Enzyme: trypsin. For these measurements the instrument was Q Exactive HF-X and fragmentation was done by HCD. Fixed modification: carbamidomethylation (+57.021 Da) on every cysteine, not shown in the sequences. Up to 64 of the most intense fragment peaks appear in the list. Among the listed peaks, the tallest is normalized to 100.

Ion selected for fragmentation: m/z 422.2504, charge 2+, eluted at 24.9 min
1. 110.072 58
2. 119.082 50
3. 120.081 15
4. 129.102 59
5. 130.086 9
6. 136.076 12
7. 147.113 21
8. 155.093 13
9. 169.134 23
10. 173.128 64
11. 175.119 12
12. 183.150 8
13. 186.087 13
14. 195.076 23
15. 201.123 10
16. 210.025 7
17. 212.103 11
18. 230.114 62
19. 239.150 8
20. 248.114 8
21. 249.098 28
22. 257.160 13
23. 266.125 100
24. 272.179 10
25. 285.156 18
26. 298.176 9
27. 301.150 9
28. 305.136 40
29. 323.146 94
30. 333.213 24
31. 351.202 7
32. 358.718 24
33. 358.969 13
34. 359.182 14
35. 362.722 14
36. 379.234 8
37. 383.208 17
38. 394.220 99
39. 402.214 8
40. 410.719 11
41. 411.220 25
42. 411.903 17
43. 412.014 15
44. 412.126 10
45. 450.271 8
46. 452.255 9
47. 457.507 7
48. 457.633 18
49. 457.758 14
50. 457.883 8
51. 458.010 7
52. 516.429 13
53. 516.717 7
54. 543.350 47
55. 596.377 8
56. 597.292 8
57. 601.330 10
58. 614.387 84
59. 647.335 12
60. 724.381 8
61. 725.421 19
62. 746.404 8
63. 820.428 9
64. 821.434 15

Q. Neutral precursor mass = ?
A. M = (m/z − 1.00728) × 2 = 842.486 Da.

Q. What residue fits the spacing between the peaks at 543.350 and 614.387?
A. The difference is 71.037, which corresponds to alanine (A), residue mass 71.037.

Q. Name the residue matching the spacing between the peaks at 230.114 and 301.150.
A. Gap 71.036: alanine (A), residue mass 71.037.

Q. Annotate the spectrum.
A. 129.10 y1-H2O, 130.09 y1-NH3, 147.11 y1, 212.10 b2-H2O, 230.11 b2, 272.18 y5++, 298.18 internal-PLS, 301.15 b3, 333.21 y3, 362.72 y7-H2O++, 543.35 y5, 596.38 y6-H2O, 614.39 y6, 725.42 y7-NH3

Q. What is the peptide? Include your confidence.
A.
1) TQAPLSVK (0.98)

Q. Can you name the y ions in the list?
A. y1, y3, y5 and y6.

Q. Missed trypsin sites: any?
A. Missed cleavages: none.

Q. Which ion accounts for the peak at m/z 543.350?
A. The m/z 543.350 peak is y5, meaning the last 5 residues (PLSVK), charge 1+.